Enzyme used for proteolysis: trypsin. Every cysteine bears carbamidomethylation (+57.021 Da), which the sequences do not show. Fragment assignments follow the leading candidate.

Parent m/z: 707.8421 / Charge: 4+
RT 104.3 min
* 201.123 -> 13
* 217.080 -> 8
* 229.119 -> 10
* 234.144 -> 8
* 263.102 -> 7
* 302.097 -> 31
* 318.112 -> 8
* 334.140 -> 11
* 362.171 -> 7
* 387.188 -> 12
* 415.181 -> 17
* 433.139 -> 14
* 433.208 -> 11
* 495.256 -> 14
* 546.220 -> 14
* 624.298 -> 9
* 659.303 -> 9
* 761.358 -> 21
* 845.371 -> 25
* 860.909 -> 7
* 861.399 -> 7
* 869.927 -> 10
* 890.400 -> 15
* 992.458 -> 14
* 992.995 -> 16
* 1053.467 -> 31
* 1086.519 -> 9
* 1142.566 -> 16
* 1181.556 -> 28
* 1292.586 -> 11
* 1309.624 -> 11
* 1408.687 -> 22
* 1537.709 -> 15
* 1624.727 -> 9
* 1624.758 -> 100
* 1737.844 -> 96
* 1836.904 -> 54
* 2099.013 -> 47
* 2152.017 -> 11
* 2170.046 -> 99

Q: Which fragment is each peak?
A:
201.123,int. IS
217.080,int. SE
229.119,int. DL
234.144,y2
263.102,int. DF
302.097,int. GED
318.112,b3
334.140,int. ADF
362.171,int. DFV
415.181,int. GEDL
433.139,b4
433.208,int. ADFV
495.256,y4
546.220,b5
624.298,y5
659.303,b6
761.358,y6
845.371,b8
860.909,y14-NH3^2
890.400,y7
1053.467,y8
1181.556,y9
1292.586,y10-NH3
1309.624,y10
1408.687,y11
1624.758,y13
1737.844,y14
1836.904,y15
2099.013,y17
2152.017,y18-H2O
2170.046,y18

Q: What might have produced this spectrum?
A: MGEDLIADFVISEVQKYEHENFSK, high, 99%